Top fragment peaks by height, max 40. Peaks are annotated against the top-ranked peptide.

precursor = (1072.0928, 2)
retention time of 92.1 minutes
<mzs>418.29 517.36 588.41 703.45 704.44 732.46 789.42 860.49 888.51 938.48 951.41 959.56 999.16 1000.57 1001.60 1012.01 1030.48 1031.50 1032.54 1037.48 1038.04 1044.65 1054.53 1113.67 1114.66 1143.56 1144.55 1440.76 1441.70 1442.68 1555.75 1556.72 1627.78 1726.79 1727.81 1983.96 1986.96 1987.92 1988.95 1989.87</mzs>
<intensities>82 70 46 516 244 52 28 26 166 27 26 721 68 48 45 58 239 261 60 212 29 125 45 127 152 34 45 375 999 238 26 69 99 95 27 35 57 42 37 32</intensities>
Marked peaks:
y9	1030.48
y10 +I	1143.56
y13 +PSL	1440.76
y14 +D	1555.75
b1 +(+304.21)-L	418.29
b2 +V	517.36
b3 +A	588.41
b4 +D	703.45
b7 +PSL	1000.57
b8 +I	1113.67
b4 13C	704.44
Top candidate: (+304.21)-LVADPSLIPGAVEEC(+57.02)LR
Estimated confidence: 90%
Also possible: none found
Molecular formula: C88[13C]7H160N22[15N]2O29S | Monoisotopic mass: 2142.1679 Da | Precursor error: +1.5 ppm | Bond coverage: 6 of 16 | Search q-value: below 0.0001 | Source protein: Putative cytochrome P450 hydroxylase (KY5_2597, A0A291Q7Z9) | Location: 288-304 | Measured neutral mass: 2142.171 Da

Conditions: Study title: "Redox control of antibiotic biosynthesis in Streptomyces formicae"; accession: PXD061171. Organism: Streptomyces formicae. Conditions of this sample: material: whole-cell biomass; medium: SFM agar; time: 5 days growth. The protein sample was treated with trypsin for digestion. Mass spectrometer: Orbitrap Eclipse. Fragmentation method: CID. MS2 resolution: low (0.5 m/z tolerance).